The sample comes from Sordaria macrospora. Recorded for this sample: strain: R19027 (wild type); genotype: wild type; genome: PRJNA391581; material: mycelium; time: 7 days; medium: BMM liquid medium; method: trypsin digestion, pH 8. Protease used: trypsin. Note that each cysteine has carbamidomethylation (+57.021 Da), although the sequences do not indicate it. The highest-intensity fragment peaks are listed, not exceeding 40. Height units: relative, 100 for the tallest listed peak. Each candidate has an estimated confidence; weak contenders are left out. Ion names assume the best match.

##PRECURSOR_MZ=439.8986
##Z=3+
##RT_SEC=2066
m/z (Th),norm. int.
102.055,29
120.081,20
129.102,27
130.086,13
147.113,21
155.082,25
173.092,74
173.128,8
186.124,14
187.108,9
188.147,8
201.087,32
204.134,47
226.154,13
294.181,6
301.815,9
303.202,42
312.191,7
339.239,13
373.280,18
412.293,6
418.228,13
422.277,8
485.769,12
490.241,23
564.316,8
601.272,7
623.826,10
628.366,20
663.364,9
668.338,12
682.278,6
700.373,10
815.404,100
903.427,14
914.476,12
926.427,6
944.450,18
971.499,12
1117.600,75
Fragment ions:
immonium E 102.055
immonium F 120.081
y1-H2O 129.102
y1-NH3 130.086
y1 147.113
a2 173.092
y2-H2O 186.124
y2-NH3 187.108
b2 201.087
y2 204.134
y3 303.202
y4 418.228
y9 2+ 485.769
int. FARD 490.241
y11 2+ 623.826
y6 628.366
y10 1117.600
Best hit: AEFARDPLDVGK
Match confidence: 0.99
Mods: none | Molecular formula: C58H92N16O19 | Theoretical neutral mass: 1316.6725 Da | Cleavages seen: 8 of 11 | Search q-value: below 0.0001 | Protein: CID domain-containing protein (SMACR_02403, A0A8S8ZCS4) | Residues: 261-272 | Organism: Sordaria macrospora | Observed mass: 1316.674 Da